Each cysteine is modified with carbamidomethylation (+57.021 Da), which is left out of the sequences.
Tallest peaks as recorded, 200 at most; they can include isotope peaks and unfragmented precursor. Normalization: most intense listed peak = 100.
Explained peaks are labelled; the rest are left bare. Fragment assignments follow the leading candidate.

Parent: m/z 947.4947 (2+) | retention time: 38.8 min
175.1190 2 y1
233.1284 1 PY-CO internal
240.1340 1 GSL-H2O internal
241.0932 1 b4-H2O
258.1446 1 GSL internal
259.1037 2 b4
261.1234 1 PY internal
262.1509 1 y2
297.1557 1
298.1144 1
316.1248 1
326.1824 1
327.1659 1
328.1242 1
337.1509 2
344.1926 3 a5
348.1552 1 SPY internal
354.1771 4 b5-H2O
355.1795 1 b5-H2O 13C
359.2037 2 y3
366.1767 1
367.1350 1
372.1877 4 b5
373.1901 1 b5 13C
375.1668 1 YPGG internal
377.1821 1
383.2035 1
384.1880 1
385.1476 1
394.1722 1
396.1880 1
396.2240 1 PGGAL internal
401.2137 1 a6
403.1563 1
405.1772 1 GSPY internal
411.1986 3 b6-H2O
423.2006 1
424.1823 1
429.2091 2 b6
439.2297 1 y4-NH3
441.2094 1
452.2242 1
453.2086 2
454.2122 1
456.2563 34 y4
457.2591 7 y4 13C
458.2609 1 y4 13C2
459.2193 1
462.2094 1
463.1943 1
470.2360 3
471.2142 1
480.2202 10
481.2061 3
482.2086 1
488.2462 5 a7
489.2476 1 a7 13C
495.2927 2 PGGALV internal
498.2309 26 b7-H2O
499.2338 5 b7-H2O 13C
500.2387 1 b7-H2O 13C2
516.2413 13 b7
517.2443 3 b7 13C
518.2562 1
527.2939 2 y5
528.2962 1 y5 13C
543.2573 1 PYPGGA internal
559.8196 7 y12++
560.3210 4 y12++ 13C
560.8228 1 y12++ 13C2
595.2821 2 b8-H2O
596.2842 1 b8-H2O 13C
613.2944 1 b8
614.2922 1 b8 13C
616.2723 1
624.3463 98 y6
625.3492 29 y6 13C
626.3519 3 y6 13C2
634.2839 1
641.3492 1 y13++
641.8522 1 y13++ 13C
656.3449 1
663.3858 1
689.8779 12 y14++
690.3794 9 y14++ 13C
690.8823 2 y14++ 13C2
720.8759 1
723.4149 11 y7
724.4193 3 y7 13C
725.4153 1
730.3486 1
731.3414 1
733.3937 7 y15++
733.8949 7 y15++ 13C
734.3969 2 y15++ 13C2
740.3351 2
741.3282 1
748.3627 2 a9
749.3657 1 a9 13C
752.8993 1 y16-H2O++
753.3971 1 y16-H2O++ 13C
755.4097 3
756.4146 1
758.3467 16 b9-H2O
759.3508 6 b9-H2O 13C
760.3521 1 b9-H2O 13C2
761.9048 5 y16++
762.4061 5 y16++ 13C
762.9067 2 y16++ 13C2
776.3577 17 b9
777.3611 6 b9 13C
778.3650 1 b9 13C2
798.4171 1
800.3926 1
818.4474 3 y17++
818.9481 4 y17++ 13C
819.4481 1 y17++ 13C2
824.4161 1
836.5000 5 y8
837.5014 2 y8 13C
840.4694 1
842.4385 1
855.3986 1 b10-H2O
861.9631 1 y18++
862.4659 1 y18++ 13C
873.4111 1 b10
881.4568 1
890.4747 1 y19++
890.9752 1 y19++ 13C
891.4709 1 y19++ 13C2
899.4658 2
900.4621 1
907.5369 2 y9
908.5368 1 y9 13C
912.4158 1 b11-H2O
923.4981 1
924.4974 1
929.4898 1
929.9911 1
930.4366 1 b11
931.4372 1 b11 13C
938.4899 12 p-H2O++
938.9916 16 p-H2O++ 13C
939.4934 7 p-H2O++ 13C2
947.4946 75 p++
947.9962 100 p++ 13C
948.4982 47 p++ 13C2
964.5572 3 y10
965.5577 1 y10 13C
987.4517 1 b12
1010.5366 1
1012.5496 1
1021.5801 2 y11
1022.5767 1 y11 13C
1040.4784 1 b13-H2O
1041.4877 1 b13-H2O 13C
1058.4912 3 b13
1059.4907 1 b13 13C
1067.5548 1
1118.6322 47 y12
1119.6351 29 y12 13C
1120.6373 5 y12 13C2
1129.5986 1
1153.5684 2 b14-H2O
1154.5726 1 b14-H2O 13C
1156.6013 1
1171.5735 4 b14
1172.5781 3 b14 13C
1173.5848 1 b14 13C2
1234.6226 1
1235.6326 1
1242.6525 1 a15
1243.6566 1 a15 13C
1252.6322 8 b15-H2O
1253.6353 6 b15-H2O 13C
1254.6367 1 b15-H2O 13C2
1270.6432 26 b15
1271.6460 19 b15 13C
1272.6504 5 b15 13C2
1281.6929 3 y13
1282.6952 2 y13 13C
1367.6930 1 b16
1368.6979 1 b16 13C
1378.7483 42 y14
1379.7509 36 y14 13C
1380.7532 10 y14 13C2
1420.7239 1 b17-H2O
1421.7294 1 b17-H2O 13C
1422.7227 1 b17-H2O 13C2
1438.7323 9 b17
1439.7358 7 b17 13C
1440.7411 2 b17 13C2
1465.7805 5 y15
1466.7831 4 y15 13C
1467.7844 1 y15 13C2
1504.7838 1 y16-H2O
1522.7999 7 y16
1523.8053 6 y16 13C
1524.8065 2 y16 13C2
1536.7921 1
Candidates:
* GGGSLGSPYPGGALVPAPPSR (0.99)
Modifications: none | Backbone bonds with an ion: 19 of 20 | Stretches of unproven order: none

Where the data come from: Recorded for this sample: run type: standard. The fragmentation method was HCD. Origin: chemical peptide synthesis.